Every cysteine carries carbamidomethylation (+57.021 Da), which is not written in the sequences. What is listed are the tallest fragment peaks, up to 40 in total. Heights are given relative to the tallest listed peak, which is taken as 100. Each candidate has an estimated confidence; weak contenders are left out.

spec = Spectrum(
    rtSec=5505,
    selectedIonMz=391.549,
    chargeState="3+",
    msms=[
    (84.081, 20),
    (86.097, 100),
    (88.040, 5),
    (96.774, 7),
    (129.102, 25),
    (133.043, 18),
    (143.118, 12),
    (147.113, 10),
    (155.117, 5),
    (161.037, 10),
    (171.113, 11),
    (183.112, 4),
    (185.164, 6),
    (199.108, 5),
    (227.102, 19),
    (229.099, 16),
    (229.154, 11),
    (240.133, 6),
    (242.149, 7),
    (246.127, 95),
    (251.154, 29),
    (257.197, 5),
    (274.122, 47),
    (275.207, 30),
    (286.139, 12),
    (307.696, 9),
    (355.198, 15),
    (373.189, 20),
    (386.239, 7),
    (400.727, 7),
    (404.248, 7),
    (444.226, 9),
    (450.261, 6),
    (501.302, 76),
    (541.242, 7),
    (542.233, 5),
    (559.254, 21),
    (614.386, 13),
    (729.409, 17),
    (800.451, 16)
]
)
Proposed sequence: CIVADLPEKK, 99%
PTMs: only the fixed ones
Molecular formula: C51H89N13O16S
Calculated mass: 1171.6271 Da
Matched intensity: 91%
Bonds covered: 8 of 9
Neutral mass: 1171.625 Da
Peptide ends: one end was not made by the enzyme
Order not shown by the fragments: C1-I2
Peak assignments:
y1	147.113
y2	275.207
y3	404.248
y4	501.302
y4++	251.154
y5	614.386
y5++	307.696
y6	729.409
y7	800.451
y7++	400.727
y8++	450.261
b2	274.122
b3	373.189
b4	444.226
b5	559.254
y1-H2O	129.102
y2-H2O	257.197
y3-H2O	386.239
y4-H2O++	242.149
b5-H2O	541.242
a1	133.043
a2	246.127
int. VA-CO	143.118
int. VA	171.113
int. PE-CO	199.108
int. PE	227.102
int. VAD	286.139
int. PEK	355.198
immonium K-NH3	84.081
immonium L/I	86.097
immonium D	88.040

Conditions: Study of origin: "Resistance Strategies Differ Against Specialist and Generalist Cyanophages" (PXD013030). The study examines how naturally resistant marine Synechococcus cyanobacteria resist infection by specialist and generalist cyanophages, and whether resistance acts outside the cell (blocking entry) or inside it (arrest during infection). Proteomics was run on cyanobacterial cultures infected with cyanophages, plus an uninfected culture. The sample: organism: Synechococcus; treatment: cyanophage infection. Peptides were produced with trypsin as the protease. These are HCD spectra acquired on Q Exactive.